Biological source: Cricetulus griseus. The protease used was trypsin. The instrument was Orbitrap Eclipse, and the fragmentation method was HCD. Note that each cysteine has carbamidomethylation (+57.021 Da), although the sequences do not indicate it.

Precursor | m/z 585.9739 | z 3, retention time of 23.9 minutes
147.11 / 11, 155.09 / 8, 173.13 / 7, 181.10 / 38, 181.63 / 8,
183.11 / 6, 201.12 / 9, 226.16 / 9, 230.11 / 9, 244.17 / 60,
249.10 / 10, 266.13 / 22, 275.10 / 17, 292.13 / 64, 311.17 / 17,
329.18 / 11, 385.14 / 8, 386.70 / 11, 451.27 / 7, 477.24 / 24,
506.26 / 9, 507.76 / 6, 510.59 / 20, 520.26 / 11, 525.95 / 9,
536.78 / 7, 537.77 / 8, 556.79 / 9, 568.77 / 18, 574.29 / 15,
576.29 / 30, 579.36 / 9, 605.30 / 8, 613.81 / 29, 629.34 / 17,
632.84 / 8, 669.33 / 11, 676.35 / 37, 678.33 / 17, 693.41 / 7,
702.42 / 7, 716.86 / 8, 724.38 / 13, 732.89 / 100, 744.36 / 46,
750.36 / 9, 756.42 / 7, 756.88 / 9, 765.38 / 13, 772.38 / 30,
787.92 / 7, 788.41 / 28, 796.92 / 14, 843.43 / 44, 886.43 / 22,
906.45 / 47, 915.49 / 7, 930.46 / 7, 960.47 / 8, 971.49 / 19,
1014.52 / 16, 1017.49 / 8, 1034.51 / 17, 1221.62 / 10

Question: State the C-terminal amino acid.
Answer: Lysine, i.e. K.

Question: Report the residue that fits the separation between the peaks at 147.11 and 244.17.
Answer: They sit 97.06 apart, and that matches proline (P) (residue mass 97.05).

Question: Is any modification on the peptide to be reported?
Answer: None.

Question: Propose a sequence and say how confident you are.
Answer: YQLSIHKNPNTSEPK (confidence 0.99)

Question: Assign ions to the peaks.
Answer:
732.89  y13^2+
292.13  b2
244.17  y2
676.35  y12^2+
576.29  y10^2+
772.38  y7
788.41  y14-17^2+
886.43  y8
311.17  QLS-18 internal
275.10  b2-17
1014.52  y9
796.92  y14^2+
724.38  b6-18
329.18  QLS internal
386.70  y7^2+
147.11  y1
226.16  y2-18
201.12  LS internal
756.88  b13^2+
632.84  y11^2+
787.92  y14-18^2+
451.27  LSIH internal
173.13  LS-28 internal
183.11  LS-18 internal
507.76  y9^2+

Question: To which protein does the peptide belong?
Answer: Sodium/potassium-transporting ATPase subunit alpha (H671_1g1941, A0A061IKK9), residues 508 to 522; the same sequence is also encoded elsewhere (other genes: 2).

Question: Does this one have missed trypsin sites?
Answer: 1 missed: after K7.

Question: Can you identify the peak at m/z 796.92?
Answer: Assignment for m/z 796.92: y14^2+, i.e. the last 14 residues (QLSIHKNPNTSEPK), charge 2+.